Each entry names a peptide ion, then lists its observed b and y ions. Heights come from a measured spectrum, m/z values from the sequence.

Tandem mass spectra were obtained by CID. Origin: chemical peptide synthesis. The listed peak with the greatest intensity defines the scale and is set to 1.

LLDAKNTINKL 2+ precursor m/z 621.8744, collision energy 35
227.175  0.040 = b2
260.197  0.020 = y2
271.171  0.020 = b5 2+
342.202  0.050 = b3
374.240  0.030 = y3
413.239  0.040 = b4
415.758  0.030 = y7 2+
451.277  0.040 = y8 2+
487.324  0.020 = y4
492.280  0.010 = b9 2+
508.790  0.160 = y9 2+
541.334  0.030 = b5
556.327  0.260 = b10 2+
565.332  1.000 = y10 2+
588.372  0.030 = y5
655.377  0.030 = b6
702.414  0.060 = y6
756.425  0.030 = b7
830.509  0.040 = y7
869.509  0.110 = b8
901.547  0.060 = y8
983.552  0.080 = b9
1016.573  0.090 = y9

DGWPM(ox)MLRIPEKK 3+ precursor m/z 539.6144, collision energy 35
275.208  0.020 = y2
359.135  0.100 = b3
501.303  0.030 = y4
502.228  0.010 = b8 2+
629.854  1.000 = y10 2+
671.818  0.030 = b11 2+
722.894  0.020 = y11 2+

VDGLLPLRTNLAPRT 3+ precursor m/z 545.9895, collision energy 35
187.113  0.020 = y3 2+
215.103  0.030 = b2
272.124  0.040 = b3
373.219  0.030 = y3
385.208  0.070 = b4
432.769  0.020 = b8 2+
444.257  0.040 = y4
464.770  0.040 = y8 2+
498.292  0.210 = b5
521.312  0.170 = y9 2+
540.314  0.020 = b10 2+
557.341  0.020 = y5
569.838  1.000 = y10 2+
596.856  0.020 = b11 2+
626.380  0.430 = y11 2+
632.375  0.020 = b12 2+
682.922  0.050 = y12 2+
708.429  0.040 = b7
711.433  0.450 = y13 2+
758.952  0.020 = b14 2+
768.946  0.110 = y14 2+

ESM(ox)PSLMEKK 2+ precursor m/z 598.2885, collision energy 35
275.208  0.308 = y2
364.117  0.154 = b3
490.251  0.385 = y8 2+
533.767  0.385 = y9 2+
535.291  0.154 = y4
548.202  0.154 = b5
832.460  1.000 = y7
921.369  0.154 = b8

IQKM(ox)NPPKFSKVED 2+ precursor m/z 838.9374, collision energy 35
242.150  0.023 = b2
370.245  0.045 = b3
475.253  0.023 = y8 2+
490.251  0.045 = y4
517.280  0.068 = b4
577.283  0.114 = y5
580.801  0.045 = y10 2+
594.316  0.045 = b10 2+
631.323  0.205 = b5
654.319  0.045 = y11 2+
658.363  0.182 = b11 2+
707.897  0.705 = b12 2+
718.366  0.432 = y12 2+
724.351  0.273 = y6
728.376  0.091 = b6
772.419  1.000 = b13 2+
782.395  0.136 = y13 2+
949.499  0.068 = y8
953.524  0.091 = b8
1046.552  0.409 = y9
1160.595  0.136 = y10
1187.624  0.045 = b10
1307.630  0.068 = y11
1315.719  0.045 = b11
1435.725  0.068 = y12

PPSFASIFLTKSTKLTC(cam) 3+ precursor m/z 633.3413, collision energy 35
179.048  0.068 = y1
195.113  0.045 = b2
261.141  0.023 = y4 2+
280.096  0.159 = y2
282.145  0.091 = b3
355.181  0.045 = y6 2+
393.180  0.136 = y3
419.229  0.091 = y7 2+
429.213  0.068 = b4
469.752  0.182 = y8 2+
500.250  0.159 = b5
521.275  0.205 = y4
526.294  0.364 = y9 2+
587.282  0.432 = b6
595.334  0.591 = b11 2+
599.829  0.318 = y10 2+
622.323  0.523 = y5
689.374  0.114 = b13 2+
700.366  0.296 = b7
709.355  1.000 = y6
735.405  0.296 = y13 2+
753.422  0.159 = b14 2+
808.939  0.114 = y14 2+
809.964  0.932 = b15 2+
837.450  0.296 = y7
847.435  0.387 = b8
852.455  0.750 = y15 2+
860.488  0.819 = b16 2+
900.982  0.977 = y16 2+
938.498  0.296 = y8
960.519  0.159 = b9
1051.582  0.045 = y9
1061.567  0.182 = b10
1198.650  0.023 = y10

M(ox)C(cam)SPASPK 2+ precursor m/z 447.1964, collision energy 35
147.113  0.060 = y1
244.166  0.791 = y2
250.147  0.030 = y5 2+
293.663  0.015 = y6 2+
308.073  0.567 = b2
331.198  0.224 = y3
373.679  0.030 = y7 2+
395.105  0.254 = b3
402.235  0.060 = y4
492.158  0.030 = b4
499.287  0.597 = y5
563.195  0.134 = b5
586.320  1.000 = y6
650.227  0.179 = b6
746.350  0.119 = y7
747.280  0.060 = b7

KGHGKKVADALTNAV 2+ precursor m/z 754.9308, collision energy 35
323.183  0.010 = b3
404.214  0.030 = y4
508.299  0.030 = b5
517.298  0.010 = y5
553.327  0.080 = b11 2+
588.335  0.060 = y6
593.843  0.020 = y12 2+
603.851  0.210 = b12 2+
636.394  0.030 = b6
660.873  0.140 = b13 2+
662.373  0.090 = y13 2+
690.883  0.150 = y14 2+
696.391  1.000 = b14 2+
703.362  0.010 = y7
735.462  0.050 = b7
806.500  0.040 = b8
921.526  0.210 = b9
992.564  0.060 = b10
1001.563  0.030 = y10
1105.648  0.100 = b11
1186.679  0.020 = y12
1206.695  0.030 = b12

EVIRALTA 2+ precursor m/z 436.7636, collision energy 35
191.103  1.000 = y2
229.118  0.104 = b2
304.187  0.062 = y3
322.708  0.083 = y6 2+
342.202  0.042 = b3
372.242  0.062 = y7 2+
375.224  0.042 = y4
392.240  0.375 = b7 2+
498.303  0.042 = b4
531.325  0.250 = y5
569.341  0.021 = b5
644.409  0.271 = y6
682.425  0.354 = b6
783.472  0.042 = b7

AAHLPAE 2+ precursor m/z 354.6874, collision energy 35
148.060  0.550 = y1
219.098  0.070 = y2
245.642  0.010 = b5 2+
280.140  0.050 = b3
281.161  0.150 = b6 2+
283.650  0.010 = y5 2+
316.150  0.100 = y3
319.169  0.010 = y6 2+
393.224  0.170 = b4
429.234  0.030 = y4
490.277  0.080 = b5
561.314  1.000 = b6
566.293  0.010 = y5

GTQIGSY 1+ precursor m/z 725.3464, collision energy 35
269.113  0.100 = y2
287.135  0.390 = b3
326.135  0.050 = y3
400.219  0.630 = b4
439.219  0.710 = y4
457.241  0.330 = b5
544.273  1.000 = b6
567.277  0.150 = y5